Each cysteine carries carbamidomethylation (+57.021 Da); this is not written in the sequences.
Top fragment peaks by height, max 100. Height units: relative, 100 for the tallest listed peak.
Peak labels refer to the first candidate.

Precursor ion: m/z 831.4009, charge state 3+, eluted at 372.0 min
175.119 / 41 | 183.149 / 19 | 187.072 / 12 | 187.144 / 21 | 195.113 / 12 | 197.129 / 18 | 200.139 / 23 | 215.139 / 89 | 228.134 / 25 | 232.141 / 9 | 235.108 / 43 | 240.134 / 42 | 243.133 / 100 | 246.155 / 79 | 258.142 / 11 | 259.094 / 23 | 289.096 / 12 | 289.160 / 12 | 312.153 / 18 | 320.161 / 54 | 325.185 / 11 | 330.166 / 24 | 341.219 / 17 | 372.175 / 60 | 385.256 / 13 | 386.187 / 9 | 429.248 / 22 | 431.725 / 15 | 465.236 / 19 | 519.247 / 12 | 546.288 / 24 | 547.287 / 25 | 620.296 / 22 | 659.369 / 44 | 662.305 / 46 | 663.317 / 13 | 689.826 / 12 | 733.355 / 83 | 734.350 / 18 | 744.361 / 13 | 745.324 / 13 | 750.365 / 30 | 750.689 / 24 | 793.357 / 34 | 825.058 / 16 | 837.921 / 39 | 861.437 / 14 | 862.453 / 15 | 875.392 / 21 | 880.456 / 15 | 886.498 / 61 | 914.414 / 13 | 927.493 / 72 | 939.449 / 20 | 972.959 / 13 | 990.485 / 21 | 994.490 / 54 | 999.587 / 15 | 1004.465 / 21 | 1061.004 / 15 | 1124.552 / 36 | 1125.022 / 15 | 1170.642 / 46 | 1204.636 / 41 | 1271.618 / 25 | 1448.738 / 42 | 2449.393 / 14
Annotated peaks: {"y1": 175.119, "y2": 289.160, "y4": 519.247, "y5": 620.296, "y7": 880.456, "y8": 994.490, "y10": 1204.636, "y14 2+": 837.921, "b2": 228.134, "y7-H2O": 862.453, "y7-H2O 2+": 431.725, "a2": 200.139}
Top candidate: NIAESESSPPEFPINFLTTENR (90%)
Mods: none | Elemental formula: C109H166N28O39 | Calculated mass: 2491.1867 Da | Precursor error: -2.3 ppm | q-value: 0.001 | Source protein: Choline/carnitine acyltransferase domain-containing protein (TRIADDRAFT_50581, B3S2C0) | Location: 165-186
Likely co-fragmented peptide: LTDYGNLNILREEL (2+), giving b2 215.139, b3 330.166, y4 546.288, y5 659.369, y7 886.498, y10 1170.642, y12 1448.738

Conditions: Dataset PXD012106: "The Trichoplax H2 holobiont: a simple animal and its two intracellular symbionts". Taxonomy: Trichoplax sp. H2. The sample: material: whole animals. Cleavage enzyme: trypsin. Fragment spectra were generated by HCD and measured on Q Exactive.